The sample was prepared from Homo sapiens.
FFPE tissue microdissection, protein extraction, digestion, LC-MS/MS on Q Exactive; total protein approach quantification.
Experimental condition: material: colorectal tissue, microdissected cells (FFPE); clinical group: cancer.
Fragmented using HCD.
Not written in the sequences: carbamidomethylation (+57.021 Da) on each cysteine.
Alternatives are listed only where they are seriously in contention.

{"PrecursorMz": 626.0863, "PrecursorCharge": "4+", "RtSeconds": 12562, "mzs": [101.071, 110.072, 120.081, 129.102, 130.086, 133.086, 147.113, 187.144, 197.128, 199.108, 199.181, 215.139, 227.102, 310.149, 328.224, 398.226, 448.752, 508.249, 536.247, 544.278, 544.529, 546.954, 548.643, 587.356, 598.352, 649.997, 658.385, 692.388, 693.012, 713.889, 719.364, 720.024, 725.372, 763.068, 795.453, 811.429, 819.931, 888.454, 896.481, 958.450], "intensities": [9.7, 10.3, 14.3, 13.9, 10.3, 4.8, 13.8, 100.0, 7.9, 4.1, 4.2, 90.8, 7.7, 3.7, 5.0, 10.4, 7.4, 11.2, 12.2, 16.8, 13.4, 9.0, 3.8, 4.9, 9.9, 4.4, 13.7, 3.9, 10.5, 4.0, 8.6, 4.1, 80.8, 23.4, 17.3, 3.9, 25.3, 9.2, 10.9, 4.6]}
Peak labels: y1 (147.113), y5 (587.356), y6 (658.385), y7 (795.453), y7(2+) (398.226), y8 (896.481), y8(2+) (448.752), y13(2+) (713.889), y15(2+) (819.931), y15(3+) (546.954), y16(2+) (888.454), y18(3+) (649.997), y19(3+) (693.012), y20(3+) (725.372), y20(4+) (544.278), y21(3+) (763.068), b2 (215.139), b3 (328.224), y1-18 (129.102), y1-17 (130.086), y15-17(2+) (811.429), b2-18 (197.128), a2 (187.144), internal PE-28 (199.108), internal PE (227.102), internal TAH (310.149), internal PETAH (536.247), Q immonium (101.071), H immonium (110.072), F immonium (120.081), y20(4+) isotope (544.529)
Interpretation: TLLPETAHPDAAFQLTHAAQQLK (0.99)
Elemental formula: C112H177N31O34 | Calculated mass: 2500.3074 Da | Bonds covered: 12 of 22 | Protein match: Integrator complex subunit 14 (INTS14, Q96SY0) | Position in protein: 465-487 | Protein's organism: Homo sapiens | Residues the ladder does not order: T1-L2, T6-A7, P9-D10, A11-L15, A19-L22